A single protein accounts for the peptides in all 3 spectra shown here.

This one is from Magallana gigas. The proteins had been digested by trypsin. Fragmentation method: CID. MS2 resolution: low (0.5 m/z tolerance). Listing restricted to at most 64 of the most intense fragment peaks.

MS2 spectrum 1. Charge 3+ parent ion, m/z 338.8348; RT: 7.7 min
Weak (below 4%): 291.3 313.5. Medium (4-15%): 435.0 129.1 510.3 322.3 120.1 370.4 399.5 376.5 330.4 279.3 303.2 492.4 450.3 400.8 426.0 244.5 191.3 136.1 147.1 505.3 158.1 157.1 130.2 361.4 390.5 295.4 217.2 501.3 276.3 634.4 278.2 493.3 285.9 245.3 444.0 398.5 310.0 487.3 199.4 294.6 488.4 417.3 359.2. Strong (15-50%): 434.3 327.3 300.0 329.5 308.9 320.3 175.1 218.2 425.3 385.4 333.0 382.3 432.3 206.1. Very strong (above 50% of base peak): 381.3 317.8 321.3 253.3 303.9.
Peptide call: FKNDEYAK 99%
Interpreted peaks: [(381.3, "y(3)"), (317.8, "b(5)²⁺"), (253.3, "b(4)²⁺"), (434.3, "y(7)²⁺"), (218.2, "y(2)"), (333.0, "precursor-H2O³⁺"), (382.3, "y(3) iso1"), (435.0, "b(7)²⁺"), (510.3, "y(4)"), (120.1, "Imm-F"), (370.4, "y(6)²⁺"), (399.5, "b(6)²⁺"), (191.3, "y(3)²⁺"), (136.1, "Imm-Y"), (147.1, "y(1)"), (505.3, "b(4)"), (276.3, "b(2)"), (634.4, "b(5)"), (487.3, "b(4)-H2O"), (313.5, "y(5)²⁺")]

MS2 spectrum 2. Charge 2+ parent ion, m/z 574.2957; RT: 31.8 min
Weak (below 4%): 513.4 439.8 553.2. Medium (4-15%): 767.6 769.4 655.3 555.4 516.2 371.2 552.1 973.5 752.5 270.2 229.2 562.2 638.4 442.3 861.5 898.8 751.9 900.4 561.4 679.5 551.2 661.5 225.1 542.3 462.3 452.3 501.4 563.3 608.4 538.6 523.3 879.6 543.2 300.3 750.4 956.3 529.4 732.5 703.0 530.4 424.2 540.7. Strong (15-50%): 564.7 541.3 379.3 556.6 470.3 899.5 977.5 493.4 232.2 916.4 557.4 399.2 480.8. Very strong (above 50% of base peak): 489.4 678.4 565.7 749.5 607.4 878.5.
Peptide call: AVVEAANNFGR 99%
Interpreted peaks: [(489.4, "y(9)²⁺"), (678.4, "y(6)"), (565.7, "precursor-H2O²⁺"), (749.5, "y(7)"), (607.4, "y(5)"), (878.5, "y(8)"), (541.3, "b(6)"), (379.3, "y(3)"), (470.3, "b(5)"), (977.5, "y(9)"), (493.4, "y(4)"), (232.2, "y(2)"), (916.4, "b(9)"), (399.2, "b(4)"), (769.4, "b(8)"), (655.3, "b(7)"), (371.2, "a(4)"), (973.5, "b(10)"), (752.5, "b(8)-NH3"), (270.2, "b(3)"), (638.4, "b(7)-NH3"), (442.3, "a(5)"), (679.5, "y(6) iso1"), (542.3, "b(6) iso1"), (452.3, "b(5)-H2O"), (608.4, "y(5) iso1"), (523.3, "b(6)-H2O"), (879.6, "y(8) iso1"), (750.4, "y(7) iso1"), (439.8, "y(8)²⁺")]

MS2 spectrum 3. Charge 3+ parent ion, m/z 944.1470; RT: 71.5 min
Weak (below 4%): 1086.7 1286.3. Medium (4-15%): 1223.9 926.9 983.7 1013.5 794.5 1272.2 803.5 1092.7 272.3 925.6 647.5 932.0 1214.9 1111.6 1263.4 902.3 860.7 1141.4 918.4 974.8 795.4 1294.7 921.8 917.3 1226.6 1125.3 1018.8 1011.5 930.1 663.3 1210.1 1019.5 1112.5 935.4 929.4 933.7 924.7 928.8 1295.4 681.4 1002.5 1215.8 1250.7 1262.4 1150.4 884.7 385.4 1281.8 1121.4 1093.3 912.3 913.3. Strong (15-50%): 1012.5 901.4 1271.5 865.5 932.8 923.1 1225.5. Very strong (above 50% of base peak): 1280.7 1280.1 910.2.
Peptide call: QNPELVKQLAEQNLNVFAM[Oxidation]DM[Oxidation]IPR 99%
Interpreted peaks: [(1280.1, "b(22)²⁺"), (910.2, "b(16)²⁺"), (1012.5, "y(8)"), (1271.5, "b(22)-H2O²⁺"), (865.5, "y(7)"), (1225.5, "y(10)"), (1223.9, "b(21)²⁺"), (983.7, "b(17)²⁺"), (1013.5, "y(8) iso1"), (794.5, "y(6)"), (803.5, "b(14)²⁺"), (1092.7, "b(19)²⁺"), (272.3, "y(2)"), (647.5, "y(5)"), (1111.6, "y(9)"), (860.7, "b(15)²⁺"), (795.4, "y(6) iso1"), (1294.7, "y(22)²⁺"), (1226.6, "y(10) iso1"), (1125.3, "y(19)²⁺"), (1011.5, "y(17)²⁺"), (663.3, "b(6)-H2O"), (1112.5, "y(9) iso1"), (681.4, "b(6)"), (1250.7, "b(11)"), (1150.4, "b(20)²⁺"), (385.4, "y(3)")]

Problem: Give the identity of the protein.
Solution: NAD(P) transhydrogenase, mitochondrial (CGI_10012611, K1QU53).

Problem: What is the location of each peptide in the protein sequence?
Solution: FKNDEYAK (97-104), QNPELVKQLAEQNLNVFAMDMIPR (149-172), AVVEAANNFGR (193-203).

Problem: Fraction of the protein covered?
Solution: Sequence coverage: 43/1269 residues, 3%.